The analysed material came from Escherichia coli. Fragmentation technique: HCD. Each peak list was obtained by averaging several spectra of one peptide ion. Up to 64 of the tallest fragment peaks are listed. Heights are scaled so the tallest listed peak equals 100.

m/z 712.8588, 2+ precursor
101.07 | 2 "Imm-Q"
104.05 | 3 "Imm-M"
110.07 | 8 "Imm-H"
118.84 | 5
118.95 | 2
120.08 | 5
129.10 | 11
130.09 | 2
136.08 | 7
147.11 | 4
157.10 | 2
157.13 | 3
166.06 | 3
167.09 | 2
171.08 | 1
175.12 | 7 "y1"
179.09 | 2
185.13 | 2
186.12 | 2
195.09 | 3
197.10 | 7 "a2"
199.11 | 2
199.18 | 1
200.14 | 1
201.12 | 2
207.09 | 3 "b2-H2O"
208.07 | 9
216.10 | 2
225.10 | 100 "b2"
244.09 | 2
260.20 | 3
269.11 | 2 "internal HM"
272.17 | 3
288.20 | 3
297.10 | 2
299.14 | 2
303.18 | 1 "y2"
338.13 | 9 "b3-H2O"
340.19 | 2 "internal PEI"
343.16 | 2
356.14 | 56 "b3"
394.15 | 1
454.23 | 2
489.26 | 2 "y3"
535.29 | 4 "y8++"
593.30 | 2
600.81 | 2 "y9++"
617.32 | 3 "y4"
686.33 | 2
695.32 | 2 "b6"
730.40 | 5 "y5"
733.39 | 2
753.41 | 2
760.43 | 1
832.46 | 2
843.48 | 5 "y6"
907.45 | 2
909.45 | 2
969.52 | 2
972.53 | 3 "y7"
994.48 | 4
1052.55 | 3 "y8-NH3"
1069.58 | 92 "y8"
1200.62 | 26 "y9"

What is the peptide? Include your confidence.
SHMPEILQWQR (99%)

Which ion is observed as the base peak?
m/z 225.10 is identified as b2, representing the first 2 residues (SH), charge 1+.

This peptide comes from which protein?
Endoribonuclease YicC (yicC, P23839), residues 172 to 182.

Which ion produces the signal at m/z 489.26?
Ion y3 is the peak at m/z 489.26: the last 3 residues (WQR), charge 1+.

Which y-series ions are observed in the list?
y1, y2, y3, y4, y5, y6, y7, y8 and y9.